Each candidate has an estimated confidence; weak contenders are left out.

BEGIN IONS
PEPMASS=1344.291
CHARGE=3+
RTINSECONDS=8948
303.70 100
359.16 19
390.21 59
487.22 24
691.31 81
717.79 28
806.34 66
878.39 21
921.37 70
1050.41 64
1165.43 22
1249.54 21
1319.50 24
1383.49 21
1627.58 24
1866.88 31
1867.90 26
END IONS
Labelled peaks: y3 +GWK (390.21), y5 +WD (691.31), y6 +D (806.34), y7 +N[Deamidated] (921.37), y8 +E (1050.41), y9 +D (1165.43), y11 +AM[Oxidation] (1383.49), y13 +ED (1627.58), b4 (359.16), b5 +Q (487.22), b8 +IDY (878.39), b11 +IEE (1249.54), b16 (1866.88), y11-CH4SO (1319.50)
Call: SAAEQIDYIEELVNKYPIITIEDAM[Oxidation]DEN[Deamidated]DWDGWK
Est. probability: 0.90
Modified residues: oxidation on M25 and deamidation on N28
Chemical formula: C179H264N40O64S
Calculated mass: 4029.8354 Da
Backbone bonds with an ion: 13 of 33
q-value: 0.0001
Protein: Enolase (eno, Q8DTS9)

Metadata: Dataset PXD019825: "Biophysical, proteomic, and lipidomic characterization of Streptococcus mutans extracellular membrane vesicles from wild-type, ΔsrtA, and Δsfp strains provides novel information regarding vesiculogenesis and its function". Sample source (organism): Streptococcus mutans serotype C. Conditions of this sample: material: cytoplasmic membrane; medium: Terleckyj defined medium; genotype: srtA deletion. The digesting enzyme was trypsin. Spectrometer: Q Exactive HF.